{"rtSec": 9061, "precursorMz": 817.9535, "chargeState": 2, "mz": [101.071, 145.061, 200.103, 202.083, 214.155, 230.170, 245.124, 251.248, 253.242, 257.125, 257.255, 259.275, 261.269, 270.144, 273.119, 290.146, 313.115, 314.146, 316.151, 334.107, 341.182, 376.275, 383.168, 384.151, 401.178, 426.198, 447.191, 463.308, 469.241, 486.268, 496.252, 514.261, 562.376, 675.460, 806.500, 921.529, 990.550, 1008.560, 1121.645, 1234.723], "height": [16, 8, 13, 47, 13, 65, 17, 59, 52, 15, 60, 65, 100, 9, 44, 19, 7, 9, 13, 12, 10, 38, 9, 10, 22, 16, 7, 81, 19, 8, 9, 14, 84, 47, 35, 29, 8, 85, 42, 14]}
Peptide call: SGGAQLLSDMIVSK(+229.16) [99%]
PTMs: a TMT 6/10/11-plex tag on K14
Share of listed intensity explained: 65%
Precursor neutral mass: 1633.892 Da
Labelled peaks:
- 376.28: y1
- 463.31: y2
- 562.38: y3
- 675.46: y4
- 806.50: y5
- 921.53: y6
- 1008.56: y7
- 1121.65: y8
- 1234.72: y9
- 145.06: b2
- 202.08: b3
- 273.12: b4
- 401.18: b5
- 514.26: b6
- 990.55: y7-H2O
- 383.17: b5-H2O
- 384.15: b5-NH3
- 496.25: b6-H2O
- 245.12: a4
- 486.27: a6
- 200.10: int AQ
- 257.13: int GAQ
- 314.15: int GGAQ
- 316.15: int LSD
- 334.11: int SDM
- 447.19: int LSDM
- 101.07: immonium Q
- 230.17: intact tag

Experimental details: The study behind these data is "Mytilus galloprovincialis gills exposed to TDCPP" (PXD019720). The origin of the sample is Mytilus galloprovincialis. Sample details: run type: fraction series; material: gills; mixed conditions: control, solvent control (acetone) and TDCPP 10 µg/L at 7 and 28 days; extract: high pH reversed-phase peptide fraction; fraction: fraction 5. Digest: trypsin. For these measurements the instrument was LTQ Orbitrap Elite.